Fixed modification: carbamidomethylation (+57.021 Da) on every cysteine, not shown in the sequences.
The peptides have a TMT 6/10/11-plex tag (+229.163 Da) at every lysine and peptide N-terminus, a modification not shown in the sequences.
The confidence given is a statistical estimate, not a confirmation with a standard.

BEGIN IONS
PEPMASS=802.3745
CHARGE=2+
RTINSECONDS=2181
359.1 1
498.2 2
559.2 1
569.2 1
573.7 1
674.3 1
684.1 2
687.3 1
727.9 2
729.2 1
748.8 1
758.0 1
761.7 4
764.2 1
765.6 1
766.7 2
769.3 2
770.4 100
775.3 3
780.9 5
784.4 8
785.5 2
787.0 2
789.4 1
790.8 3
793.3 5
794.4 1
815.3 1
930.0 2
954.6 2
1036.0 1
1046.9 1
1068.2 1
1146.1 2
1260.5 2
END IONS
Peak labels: 784.4 [b6-NH3], 785.5 [b6-NH3 isotope], 793.3 [p-H2O 2+]
Potential peptides:
* ELSQGGCM(+15.99)SSFR, probability 90%
Modified residues: oxidation on M8 | Calculated monoisotopic mass: 1602.7333 Da | Error: +0.7 ppm | Matched intensity: 9% | Order taken from the database: E1-R12

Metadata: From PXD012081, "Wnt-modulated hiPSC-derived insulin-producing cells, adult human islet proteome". Biological source: Homo sapiens. The sample: run type: fraction series; material: hiPSC-derived pancreatic endocrine cells and adult pancreatic islets (mixed in TMT pool); extract: basic pH reversed-phase peptide fraction. Proteolysis: trypsin. Precursors were fragmented using CID; instrument: Orbitrap Fusion. Fragment masses are of low resolution, good to about 0.5 m/z.